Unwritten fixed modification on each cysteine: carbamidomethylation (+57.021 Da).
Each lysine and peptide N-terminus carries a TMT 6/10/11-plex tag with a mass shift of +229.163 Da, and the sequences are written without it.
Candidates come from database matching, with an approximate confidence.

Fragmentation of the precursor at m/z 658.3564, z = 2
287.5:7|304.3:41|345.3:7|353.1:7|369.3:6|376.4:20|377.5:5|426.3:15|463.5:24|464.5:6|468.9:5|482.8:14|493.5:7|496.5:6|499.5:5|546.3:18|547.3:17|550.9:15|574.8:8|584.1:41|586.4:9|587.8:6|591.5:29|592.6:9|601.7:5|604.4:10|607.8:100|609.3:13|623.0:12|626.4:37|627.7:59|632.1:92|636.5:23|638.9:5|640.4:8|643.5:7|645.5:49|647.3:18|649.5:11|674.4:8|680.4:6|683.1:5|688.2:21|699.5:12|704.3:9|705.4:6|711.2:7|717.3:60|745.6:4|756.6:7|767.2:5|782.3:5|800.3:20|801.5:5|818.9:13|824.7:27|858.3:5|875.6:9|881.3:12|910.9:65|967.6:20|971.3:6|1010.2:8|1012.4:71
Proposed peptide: DLGALTPDER - fairly high, 90%
Mods: only the fixed ones; Mass error: +0.0 ppm; Bond coverage: 6 of 9; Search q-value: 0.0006; Protein match: Putative ATP-dependent RNA helicase DHX57 (DHX57, Q6P158); Location: 1042-1051; Taxon: Homo sapiens; Order not shown by the fragments: G3-A4, P7-D8, E9-R10
Identified fragments:
287.5:7 [?]|304.3:41 [y2]|345.3:7 [?]|353.1:7 [?]|369.3:6 [?]|376.4:20 [?]|377.5:5 [?]|426.3:15 [?]|463.5:24 [?]|464.5:6 [?]|468.9:5 [?]|482.8:14 [?]|493.5:7 [?]|496.5:6 [?]|499.5:5 [?]|546.3:18 [?]|547.3:17 [?]|550.9:15 [?]|574.8:8 [?]|584.1:41 [?]|586.4:9 [b4]|587.8:6 [?]|591.5:29 [?]|592.6:9 [?]|601.7:5 [?]|604.4:10 [?]|607.8:100 [?]|609.3:13 [?]|623.0:12 [?]|626.4:37 [?]|627.7:59 [?]|632.1:92 [?]|636.5:23 [?]|638.9:5 [?]|640.4:8 [?]|643.5:7 [?]|645.5:49 [?]|647.3:18 [?]|649.5:11 [prec-H2O++]|674.4:8 [?]|680.4:6 [?]|683.1:5 [?]|688.2:21 [?]|699.5:12 [b5]|704.3:9 [?]|705.4:6 [?]|711.2:7 [?]|717.3:60 [?]|745.6:4 [?]|756.6:7 [?]|767.2:5 [?]|782.3:5 [b6-H2O]|800.3:20 [b6]|801.5:5 [?]|818.9:13 [?]|824.7:27 [?]|858.3:5 [y8]|875.6:9 [?]|881.3:12 [?]|910.9:65 [?]|967.6:20 [?]|971.3:6 [y9]|1010.2:8 [?]|1012.4:71 [b8]

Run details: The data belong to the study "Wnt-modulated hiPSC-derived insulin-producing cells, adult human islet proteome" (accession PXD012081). Taxonomy: Homo sapiens. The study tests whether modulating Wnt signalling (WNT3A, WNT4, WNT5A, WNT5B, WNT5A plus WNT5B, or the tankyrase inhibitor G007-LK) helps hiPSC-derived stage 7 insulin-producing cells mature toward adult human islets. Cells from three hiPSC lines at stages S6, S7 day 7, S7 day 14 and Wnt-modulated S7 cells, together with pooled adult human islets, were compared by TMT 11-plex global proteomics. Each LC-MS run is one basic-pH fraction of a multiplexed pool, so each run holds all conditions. Proteins were subjected to digestion with trypsin. Fragment spectra were generated by CID and measured on Orbitrap Fusion. Fragments were measured at unit resolution, so match them within 0.5 m/z.